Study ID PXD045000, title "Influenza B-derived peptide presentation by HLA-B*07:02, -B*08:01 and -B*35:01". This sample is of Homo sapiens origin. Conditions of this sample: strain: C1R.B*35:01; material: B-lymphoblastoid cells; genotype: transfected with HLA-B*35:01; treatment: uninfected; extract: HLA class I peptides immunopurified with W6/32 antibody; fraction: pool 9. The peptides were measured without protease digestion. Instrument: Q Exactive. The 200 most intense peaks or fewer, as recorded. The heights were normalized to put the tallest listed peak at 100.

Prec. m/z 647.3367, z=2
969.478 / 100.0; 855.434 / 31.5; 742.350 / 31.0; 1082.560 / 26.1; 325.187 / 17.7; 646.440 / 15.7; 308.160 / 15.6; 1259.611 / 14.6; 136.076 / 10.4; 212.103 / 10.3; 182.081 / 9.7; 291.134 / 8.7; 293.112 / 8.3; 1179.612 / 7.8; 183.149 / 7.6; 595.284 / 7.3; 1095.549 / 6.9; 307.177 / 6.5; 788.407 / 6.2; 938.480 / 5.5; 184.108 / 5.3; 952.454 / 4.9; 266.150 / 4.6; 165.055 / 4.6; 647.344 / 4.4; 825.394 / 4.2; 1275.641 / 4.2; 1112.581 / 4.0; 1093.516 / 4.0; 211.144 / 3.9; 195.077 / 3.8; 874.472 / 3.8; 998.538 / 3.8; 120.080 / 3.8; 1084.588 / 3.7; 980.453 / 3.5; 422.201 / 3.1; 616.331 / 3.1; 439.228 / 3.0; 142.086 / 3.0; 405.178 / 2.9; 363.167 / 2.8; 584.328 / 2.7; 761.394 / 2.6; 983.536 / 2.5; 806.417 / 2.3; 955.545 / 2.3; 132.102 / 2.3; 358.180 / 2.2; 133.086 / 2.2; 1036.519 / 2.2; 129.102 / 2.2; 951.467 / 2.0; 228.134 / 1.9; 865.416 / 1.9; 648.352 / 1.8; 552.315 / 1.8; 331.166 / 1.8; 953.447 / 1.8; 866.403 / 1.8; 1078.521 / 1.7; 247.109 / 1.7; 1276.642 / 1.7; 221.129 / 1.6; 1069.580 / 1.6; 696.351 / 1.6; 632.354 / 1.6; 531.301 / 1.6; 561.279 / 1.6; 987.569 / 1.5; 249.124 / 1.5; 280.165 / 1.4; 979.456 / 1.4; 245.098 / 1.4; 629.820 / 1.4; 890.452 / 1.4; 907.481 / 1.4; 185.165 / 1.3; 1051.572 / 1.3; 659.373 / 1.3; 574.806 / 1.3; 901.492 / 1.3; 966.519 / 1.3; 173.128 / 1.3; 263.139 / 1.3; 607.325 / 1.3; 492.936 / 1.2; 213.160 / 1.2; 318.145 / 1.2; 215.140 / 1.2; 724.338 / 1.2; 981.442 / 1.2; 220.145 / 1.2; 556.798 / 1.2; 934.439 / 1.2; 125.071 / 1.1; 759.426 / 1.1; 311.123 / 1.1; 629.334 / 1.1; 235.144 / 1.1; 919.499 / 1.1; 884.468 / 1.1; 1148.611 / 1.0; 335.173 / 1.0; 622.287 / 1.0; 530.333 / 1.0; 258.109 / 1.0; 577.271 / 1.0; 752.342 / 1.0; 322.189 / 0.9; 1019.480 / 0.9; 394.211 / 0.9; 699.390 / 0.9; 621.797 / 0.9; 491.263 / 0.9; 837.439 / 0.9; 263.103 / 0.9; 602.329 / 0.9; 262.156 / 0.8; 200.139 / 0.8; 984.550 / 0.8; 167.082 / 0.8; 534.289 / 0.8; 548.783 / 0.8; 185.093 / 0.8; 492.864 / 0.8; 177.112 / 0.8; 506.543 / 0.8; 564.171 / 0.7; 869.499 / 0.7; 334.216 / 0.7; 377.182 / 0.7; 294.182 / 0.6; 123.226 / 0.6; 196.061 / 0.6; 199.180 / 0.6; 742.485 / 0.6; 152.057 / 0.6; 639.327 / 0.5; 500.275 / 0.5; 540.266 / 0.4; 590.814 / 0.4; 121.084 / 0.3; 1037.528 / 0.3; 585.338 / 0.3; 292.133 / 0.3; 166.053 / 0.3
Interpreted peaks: 120.08 [imm(F)]; 121.08 [imm(F) M+1]; 136.08 [imm(Y)]; 182.08 [y1]; 183.15 [internal PL-CO]; 184.11 [a2]; 195.08 [b2-NH3]; 200.14 [internal LN-CO]; 211.14 [internal PL]; 212.10 [b2]; 228.13 [internal LN]; 258.11 [internal GAE]; 293.11 [y2-H2O]; 307.18 [b3-H2O]; 308.16 [b3-NH3]; 311.12 [y2]; 325.19 [b3]; 363.17 [y6-NH3^2+]; 422.20 [b4-NH3]; 439.23 [b4]; 531.30 [internal NLFR]; 552.32 [b5]; 556.80 [b10^2+]; 577.27 [y5-H2O]; 585.34 [internal PLNLF]; 595.28 [y5]; 699.39 [b6]; 724.34 [y6-H2O]; 742.35 [y6]; 855.43 [y7]; 951.47 [y8-H2O]; 952.45 [y8-NH3]; 955.55 [a9]; 966.52 [b9-NH3]; 969.48 [y8]; 983.54 [b9]; 1082.56 [y9]; 1084.59 [a10]; 1095.55 [b10-NH3]; 1112.58 [b10]; 1179.61 [y10]
Proposed peptide: NPLNLFRGAEY
Match confidence: almost certain
Modifications: none
Elemental formula: C59H88N16O17
Calculated monoisotopic mass: 1292.6513 Da
Mass error: +5.8 ppm
Matched intensity: 64%
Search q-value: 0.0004
Measured neutral mass: 1292.659 Da